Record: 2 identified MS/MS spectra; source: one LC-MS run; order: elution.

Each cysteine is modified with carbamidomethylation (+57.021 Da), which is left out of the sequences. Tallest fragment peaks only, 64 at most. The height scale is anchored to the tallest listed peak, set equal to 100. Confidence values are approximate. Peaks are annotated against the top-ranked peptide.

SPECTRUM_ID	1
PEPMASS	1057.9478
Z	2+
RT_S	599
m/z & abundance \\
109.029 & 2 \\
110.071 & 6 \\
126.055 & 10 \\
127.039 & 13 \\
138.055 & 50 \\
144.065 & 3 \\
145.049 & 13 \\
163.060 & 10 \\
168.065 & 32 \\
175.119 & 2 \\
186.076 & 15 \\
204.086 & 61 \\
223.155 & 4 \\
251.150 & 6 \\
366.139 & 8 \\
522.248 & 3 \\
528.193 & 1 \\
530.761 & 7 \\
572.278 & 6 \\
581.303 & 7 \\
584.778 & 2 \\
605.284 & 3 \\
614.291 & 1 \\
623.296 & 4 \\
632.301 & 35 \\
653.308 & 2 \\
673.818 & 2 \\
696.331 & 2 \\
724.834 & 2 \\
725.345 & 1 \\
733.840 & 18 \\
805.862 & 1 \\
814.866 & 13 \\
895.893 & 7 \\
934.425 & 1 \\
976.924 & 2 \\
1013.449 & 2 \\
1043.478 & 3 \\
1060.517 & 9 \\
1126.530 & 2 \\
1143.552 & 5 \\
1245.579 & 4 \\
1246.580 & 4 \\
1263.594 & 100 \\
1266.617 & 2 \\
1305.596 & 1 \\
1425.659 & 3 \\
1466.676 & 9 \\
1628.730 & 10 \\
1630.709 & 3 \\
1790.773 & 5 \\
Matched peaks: 175.119 y1 +R, 581.303 y5, 696.331 y6 +D, 251.150 b2 +HL, 223.155 a2, 138.055 oxonium HexNAc fragment, 144.065 oxonium HexNAc fragment, 168.065 oxonium HexNAc-2H2O, 186.076 oxonium HexNAc-H2O, 204.086 oxonium HexNAc, 366.139 oxonium HexHexNAc, 528.193 oxonium Hex2HexNAc, 530.761 Y0^2, 632.301 Y1^2, 733.840 Y2^2, 814.866 Y3^2, 895.893 Y4^2, 976.924 Y5^2, 1060.517 Y0, 1263.594 Y1, 1466.676 Y2, 1628.730 Y3, 1790.773 Y4, 110.071 immonium H
ID: HLN(HexNAc2Hex4)DTFSAR
Confidence: highly likely

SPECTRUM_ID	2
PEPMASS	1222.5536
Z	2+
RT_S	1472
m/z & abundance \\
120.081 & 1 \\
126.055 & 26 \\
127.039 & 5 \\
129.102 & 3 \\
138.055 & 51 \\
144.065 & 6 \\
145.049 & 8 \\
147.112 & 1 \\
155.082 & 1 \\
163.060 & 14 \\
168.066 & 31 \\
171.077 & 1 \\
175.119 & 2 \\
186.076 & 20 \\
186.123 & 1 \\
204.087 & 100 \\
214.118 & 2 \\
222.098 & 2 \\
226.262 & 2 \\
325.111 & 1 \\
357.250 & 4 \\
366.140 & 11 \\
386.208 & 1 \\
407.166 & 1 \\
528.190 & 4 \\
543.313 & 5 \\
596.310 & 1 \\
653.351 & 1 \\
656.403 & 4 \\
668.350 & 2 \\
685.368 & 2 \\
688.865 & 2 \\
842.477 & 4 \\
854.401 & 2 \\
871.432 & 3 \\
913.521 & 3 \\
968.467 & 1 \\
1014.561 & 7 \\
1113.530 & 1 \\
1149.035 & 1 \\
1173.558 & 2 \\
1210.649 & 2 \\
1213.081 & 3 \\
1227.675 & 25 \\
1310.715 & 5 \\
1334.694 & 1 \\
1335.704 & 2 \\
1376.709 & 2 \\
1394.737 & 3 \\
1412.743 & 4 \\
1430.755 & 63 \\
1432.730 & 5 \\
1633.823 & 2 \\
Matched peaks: 147.112 y1 +K, 357.250 y3 +PL, 543.313 y5 +GE, 656.403 y6 +L, 842.477 y7 +W, 913.521 y8 +A, 1014.561 y9 +T, 214.118 b2 +NV, 386.208 b4 +TA, 685.368 b6 +WL, 871.432 b8 +GE, 129.102 y1-H2O, 668.350 b6-NH3, 854.401 b8-NH3, 186.123 a2, 138.055 oxonium HexNAc fragment, 144.065 oxonium HexNAc fragment, 168.066 oxonium HexNAc-2H2O, 186.076 oxonium HexNAc-H2O, 204.087 oxonium HexNAc, 366.140 oxonium HexHexNAc, 528.190 oxonium Hex2HexNAc, 1227.675 Y0, 1430.755 Y1, 1633.823 Y2
ID: N(HexNAc2Hex5)VTAWLGEPLK
Confidence: highly likely

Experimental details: The enzyme used for digestion was trypsin. Mass spectrometer used: Orbitrap Exploris 480.